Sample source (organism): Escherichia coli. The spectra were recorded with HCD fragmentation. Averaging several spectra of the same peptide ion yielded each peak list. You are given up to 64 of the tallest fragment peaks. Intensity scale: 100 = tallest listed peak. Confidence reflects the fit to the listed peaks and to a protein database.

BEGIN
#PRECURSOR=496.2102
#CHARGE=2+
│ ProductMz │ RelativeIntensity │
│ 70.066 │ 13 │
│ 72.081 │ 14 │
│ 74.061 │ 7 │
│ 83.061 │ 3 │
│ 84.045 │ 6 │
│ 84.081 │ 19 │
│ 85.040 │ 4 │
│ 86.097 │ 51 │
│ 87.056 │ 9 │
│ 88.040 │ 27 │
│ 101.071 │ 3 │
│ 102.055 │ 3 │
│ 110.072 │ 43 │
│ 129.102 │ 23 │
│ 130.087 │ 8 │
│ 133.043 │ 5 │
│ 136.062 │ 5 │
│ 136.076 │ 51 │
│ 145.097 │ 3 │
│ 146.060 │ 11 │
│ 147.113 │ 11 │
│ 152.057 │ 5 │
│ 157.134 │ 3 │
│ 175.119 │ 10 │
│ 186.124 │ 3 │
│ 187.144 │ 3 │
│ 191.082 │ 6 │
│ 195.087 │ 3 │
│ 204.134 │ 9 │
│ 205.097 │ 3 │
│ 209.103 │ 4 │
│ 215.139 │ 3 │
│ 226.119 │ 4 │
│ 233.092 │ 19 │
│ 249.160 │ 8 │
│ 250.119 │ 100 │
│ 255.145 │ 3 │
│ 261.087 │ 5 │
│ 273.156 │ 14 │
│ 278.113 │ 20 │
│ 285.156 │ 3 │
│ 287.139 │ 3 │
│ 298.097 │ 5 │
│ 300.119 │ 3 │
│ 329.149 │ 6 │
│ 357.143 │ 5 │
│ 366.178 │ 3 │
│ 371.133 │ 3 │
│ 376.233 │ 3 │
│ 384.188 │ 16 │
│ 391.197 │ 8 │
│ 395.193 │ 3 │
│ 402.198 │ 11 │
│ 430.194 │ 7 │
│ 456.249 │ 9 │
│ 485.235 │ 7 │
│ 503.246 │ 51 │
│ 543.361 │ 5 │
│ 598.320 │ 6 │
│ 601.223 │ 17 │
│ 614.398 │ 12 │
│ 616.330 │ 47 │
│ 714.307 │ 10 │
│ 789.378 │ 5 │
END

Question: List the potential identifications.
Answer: NYITES(+79.97)GK (very high, 98%)

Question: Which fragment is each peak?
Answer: 147.113 is y1; 204.134 is y2; 371.133 is y3; 601.223 is y5; 714.307 is y6; 278.113 is b2; 391.197 is b3; 129.102 is y1-H2O; 130.087 is y1-NH3; 186.124 is y2-H2O; 273.156 is y3-H3PO4; 402.198 is y4-H3PO4; 503.246 is y5-H3PO4; 616.330 is y6-H3PO4; 261.087 is b2-NH3; 87.056 is a1; 250.119 is a2; 187.144 is IT-CO internal; 215.139 is IT internal; 74.061 is T immonium; 84.045 is E-H2O immonium; 84.081 is K-NH3 immonium; 86.097 is L/I immonium; 102.055 is E immonium; 136.076 is Y immonium

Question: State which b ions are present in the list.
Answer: b2 and b3.